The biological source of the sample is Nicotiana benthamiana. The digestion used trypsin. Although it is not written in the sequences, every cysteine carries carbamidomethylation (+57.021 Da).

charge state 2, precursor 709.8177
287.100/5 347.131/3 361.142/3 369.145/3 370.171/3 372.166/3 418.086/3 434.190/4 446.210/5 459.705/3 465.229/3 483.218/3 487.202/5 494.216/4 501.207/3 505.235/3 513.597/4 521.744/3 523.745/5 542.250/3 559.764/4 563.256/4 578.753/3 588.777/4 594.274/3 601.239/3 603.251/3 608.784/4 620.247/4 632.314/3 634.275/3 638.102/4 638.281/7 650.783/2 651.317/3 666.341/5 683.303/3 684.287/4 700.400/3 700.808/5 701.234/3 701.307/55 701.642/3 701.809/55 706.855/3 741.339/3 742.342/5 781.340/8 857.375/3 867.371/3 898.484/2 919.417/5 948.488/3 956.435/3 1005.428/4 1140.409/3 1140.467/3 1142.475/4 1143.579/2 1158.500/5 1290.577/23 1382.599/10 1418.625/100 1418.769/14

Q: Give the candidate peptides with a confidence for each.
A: QN(deam)GISHFEAGDSR
Estimated confidence: 0.95

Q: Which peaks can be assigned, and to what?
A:
434.190  y4
505.235  y5 +A
634.275  y6 +E
781.340  y7 +F
459.705  y8++ +H
1005.428  y9 +S
559.764  y10++ +I
1290.577  y12 +N(deam)G
638.281  b6
494.216  y9-H2O++
1158.500  y11-NH3
483.218  b5-H2O
1140.467  b11-NH3
700.808  precursor-H2O++
701.307  precursor-NH3++
1418.625  precursor
372.166  SHF internal
501.207  SHFE internal
701.809  precursor-NH3++ M+1

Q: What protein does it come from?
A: Photosystem I reaction center subunit V, chloroplastic (LOC104226391, A0A1U7WPS2, Nicotiana sylvestris), residues 86 to 98.

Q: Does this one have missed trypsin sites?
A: There are none.